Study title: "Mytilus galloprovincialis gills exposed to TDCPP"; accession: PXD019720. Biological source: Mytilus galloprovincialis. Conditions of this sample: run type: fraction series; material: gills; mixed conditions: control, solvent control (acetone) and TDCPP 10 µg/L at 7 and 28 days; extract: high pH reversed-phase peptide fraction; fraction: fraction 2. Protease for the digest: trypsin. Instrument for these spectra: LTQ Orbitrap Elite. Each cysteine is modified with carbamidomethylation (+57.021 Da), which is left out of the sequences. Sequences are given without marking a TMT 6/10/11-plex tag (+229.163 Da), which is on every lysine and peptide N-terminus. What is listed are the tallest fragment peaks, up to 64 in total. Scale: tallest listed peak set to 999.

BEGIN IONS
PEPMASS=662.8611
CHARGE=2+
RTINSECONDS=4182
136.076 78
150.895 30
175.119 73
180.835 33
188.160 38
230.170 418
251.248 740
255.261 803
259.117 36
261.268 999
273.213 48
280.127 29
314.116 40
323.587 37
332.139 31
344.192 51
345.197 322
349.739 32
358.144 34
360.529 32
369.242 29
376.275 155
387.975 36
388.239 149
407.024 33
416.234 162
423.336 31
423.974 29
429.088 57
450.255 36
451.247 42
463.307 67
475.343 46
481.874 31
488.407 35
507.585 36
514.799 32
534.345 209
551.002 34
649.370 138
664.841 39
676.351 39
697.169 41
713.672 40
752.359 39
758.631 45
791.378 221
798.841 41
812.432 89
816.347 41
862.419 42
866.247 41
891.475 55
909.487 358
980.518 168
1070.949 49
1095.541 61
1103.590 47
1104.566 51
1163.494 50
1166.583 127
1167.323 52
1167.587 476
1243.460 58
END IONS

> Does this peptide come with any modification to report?
None to report.

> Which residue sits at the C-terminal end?
K, that is, lysine.

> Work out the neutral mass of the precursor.
The calculation (m/z − 1.00728) × 2 returns 1323.708 Da.

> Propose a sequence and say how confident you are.
#1 DAPYDASK - 99%

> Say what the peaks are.
* 136.076 = immonium Y
* 230.170 = whole tag
* 345.197 = b1
* 376.275 = y1
* 388.239 = a2
* 416.234 = b2
* 463.307 = y2
* 534.345 = y3
* 649.370 = y4
* 676.351 = b4
* 791.378 = b5
* 812.432 = y5
* 862.419 = b6
* 891.475 = y6-H2O
* 909.487 = y6
* 980.518 = y7

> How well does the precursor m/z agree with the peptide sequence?
Calculated m/z 662.8611 implies an error of 0.0 ppm.

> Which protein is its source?
V-type proton ATPase subunit F (MGAL_10B055162, A0A8B6EJ15), residues 98 to 105.

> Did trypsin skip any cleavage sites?
Missed cleavages: none.

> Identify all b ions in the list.
b1, b2, b4, b5 and b6.